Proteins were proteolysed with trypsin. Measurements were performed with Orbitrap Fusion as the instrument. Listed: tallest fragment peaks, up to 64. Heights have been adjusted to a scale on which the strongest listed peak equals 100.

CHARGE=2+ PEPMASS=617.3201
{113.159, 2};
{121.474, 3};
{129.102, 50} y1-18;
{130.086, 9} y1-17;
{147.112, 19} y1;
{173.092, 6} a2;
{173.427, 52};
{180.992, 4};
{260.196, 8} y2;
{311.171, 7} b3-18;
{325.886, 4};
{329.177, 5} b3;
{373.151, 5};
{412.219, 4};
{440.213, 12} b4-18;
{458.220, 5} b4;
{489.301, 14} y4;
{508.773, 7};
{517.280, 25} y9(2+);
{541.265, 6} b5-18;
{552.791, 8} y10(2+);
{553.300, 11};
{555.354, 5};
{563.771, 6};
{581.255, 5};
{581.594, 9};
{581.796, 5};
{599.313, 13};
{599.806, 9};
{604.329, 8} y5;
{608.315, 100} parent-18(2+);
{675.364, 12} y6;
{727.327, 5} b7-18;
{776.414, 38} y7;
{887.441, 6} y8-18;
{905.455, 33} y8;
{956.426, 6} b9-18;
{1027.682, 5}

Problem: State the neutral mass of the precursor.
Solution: Computed: 1232.626 Da. Method: (m/z − 1.00728) × 2.

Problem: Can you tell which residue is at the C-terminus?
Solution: Residue: lysine (K).

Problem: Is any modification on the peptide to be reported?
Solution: No, nothing to report.

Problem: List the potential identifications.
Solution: EAKETADQTIK 0.99